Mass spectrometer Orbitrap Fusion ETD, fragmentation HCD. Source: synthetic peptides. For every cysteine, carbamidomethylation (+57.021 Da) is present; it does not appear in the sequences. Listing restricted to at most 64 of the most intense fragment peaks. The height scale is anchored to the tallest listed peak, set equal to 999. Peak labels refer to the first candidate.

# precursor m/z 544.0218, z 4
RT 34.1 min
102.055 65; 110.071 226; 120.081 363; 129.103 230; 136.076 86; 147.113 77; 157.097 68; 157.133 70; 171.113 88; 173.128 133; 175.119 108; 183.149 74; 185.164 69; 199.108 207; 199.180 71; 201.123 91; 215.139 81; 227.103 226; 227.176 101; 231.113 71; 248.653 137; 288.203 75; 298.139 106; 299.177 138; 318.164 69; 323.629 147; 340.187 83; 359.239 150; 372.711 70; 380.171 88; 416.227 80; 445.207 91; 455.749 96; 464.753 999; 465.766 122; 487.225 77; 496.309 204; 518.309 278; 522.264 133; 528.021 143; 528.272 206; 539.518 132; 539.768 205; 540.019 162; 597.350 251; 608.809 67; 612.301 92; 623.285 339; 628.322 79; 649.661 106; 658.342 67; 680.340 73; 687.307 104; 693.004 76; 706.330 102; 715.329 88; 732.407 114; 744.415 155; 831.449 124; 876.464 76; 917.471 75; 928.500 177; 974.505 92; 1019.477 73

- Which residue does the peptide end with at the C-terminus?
  Arginine, i.e. R.

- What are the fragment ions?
  102.06 E immonium | 110.07 H immonium | 120.08 F immonium | 173.13 int SL-CO | 175.12 y1 | 199.11 a2 | 201.12 int SL | 227.10 b2 | 248.65 y4²⁺ | 288.20 y2 | 299.18 y5²⁺ | 340.19 b3 | 359.24 y3 | 372.71 y6²⁺ | 416.23 y7²⁺ | 455.75 y8-H2O²⁺ | 464.75 y8²⁺ | 487.23 b4 | 522.26 y9²⁺ | 528.02 prec-CH4SO⁴⁺ | 528.27 prec-CH4SO⁴⁺ M+1 | 539.52 prec-H2O⁴⁺ | 539.77 prec-NH3⁴⁺ | 540.02 prec-NH3⁴⁺ M+1 | 597.35 y5 | 623.29 b11²⁺ | 649.66 y17³⁺ | 687.31 b6 | 706.33 b13-H2O²⁺ | 715.33 b13²⁺ | 744.42 y6 | 831.45 y7 | 928.50 y8

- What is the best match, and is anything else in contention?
  - PELM(ox)AEKDSLDPSFTHALR, 99%

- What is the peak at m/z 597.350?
  Identity of m/z 597.350: y5 - the last 5 residues (THALR), charge 1+.

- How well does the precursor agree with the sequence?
  theoretical_mz=544.0203; error=+2.7 ppm.

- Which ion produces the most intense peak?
  The ion y8²⁺ accounts for m/z 464.753: the last 8 residues (PSFTHALR), charge 2+.

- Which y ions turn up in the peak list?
  y1, y2, y3, y4, y5, y6, y7, y8, y9 and y17.